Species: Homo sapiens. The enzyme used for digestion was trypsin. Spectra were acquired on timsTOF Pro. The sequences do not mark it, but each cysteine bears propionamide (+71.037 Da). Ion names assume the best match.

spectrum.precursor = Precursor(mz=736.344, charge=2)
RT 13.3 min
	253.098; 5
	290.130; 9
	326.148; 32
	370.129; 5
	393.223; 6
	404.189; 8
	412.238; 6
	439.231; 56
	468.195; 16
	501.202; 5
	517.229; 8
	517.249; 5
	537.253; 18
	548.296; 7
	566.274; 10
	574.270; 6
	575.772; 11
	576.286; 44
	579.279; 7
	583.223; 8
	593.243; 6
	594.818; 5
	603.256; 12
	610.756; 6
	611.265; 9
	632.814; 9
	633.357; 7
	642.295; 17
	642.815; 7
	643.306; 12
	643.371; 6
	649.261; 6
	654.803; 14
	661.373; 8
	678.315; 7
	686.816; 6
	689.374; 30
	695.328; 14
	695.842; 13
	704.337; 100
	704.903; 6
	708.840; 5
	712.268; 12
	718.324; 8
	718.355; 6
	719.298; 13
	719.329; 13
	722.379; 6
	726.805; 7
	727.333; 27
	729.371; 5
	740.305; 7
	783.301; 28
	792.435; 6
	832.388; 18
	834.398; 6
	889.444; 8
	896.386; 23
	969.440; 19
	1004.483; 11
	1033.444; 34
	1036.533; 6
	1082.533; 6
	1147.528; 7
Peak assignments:
  704.337 precursor-CH4SO++
  439.231 b4+
  576.286 b5+
  1033.444 y8+
  326.148 b3+
  689.374 b6+
  783.301 y6+
  727.333 precursor-H2O++
  896.386 y7+
  832.388 y7-CH4SO+
  642.295 y10++
  468.195 y3+
  712.268 y5+
  1004.483 b9+
  889.444 b8+
  517.229 y8++
  583.223 y4+
  548.296 a5+
  1082.533 y9-CH4SO+
Ranked matches: {"STHLHLAEDCM[+15.9949]K": "99%"}
Chemical formula: C60H98N18O21S2; Matched intensity: 57%; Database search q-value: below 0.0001; From protein: Syntaxin-binding protein 1 (STXBP1, P61764); Residues: 345-356; Protein's organism: Homo sapiens; Observed mass: 1470.673 Da; Peptide ends: one end was not made by the enzyme; Residues the ladder does not order: S1-T2, C10-K12